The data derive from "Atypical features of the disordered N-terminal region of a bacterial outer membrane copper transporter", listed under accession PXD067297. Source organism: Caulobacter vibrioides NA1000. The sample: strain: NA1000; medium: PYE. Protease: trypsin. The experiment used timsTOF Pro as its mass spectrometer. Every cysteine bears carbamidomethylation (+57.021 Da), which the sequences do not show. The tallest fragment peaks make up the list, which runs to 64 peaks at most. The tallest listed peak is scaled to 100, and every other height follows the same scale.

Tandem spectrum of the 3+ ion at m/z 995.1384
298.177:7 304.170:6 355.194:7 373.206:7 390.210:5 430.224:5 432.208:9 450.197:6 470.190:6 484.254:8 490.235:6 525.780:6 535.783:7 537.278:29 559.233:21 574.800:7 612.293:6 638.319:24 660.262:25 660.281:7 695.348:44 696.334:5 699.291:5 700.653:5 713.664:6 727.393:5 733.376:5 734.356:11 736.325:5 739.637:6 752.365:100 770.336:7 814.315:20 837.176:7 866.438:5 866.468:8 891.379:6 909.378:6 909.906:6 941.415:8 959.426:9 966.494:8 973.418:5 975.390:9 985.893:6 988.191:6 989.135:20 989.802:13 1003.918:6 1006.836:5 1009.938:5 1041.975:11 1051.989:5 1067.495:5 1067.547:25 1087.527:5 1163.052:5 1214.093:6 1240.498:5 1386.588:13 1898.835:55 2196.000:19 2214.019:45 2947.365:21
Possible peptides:
* TEQEATGNYSTGFTTQTVTTLGGTFSQR	probable
Modified residues: none; Mass error: +3.0 ppm; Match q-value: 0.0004; Taxon: Caulobacter vibrioides; Measured neutral mass: 2982.393 Da
Peak labels: 373.206: internal TTLG, 390.210: y3, 432.208: internal TTQT, 470.190: b4-H2O, 537.278: y4, 559.233: b5, 574.800: y11-H2O++, 638.319: y5, 660.281: b6, 695.348: y6, 699.291: b7-H2O, 734.356: y7-H2O, 752.365: y7, 814.315: b8-NH3, 966.494: y9, 989.135: precursor-H2O+++, 1067.547: y10, 1386.588: b13, 1898.835: b18-H2O, 2214.019: b21-H2O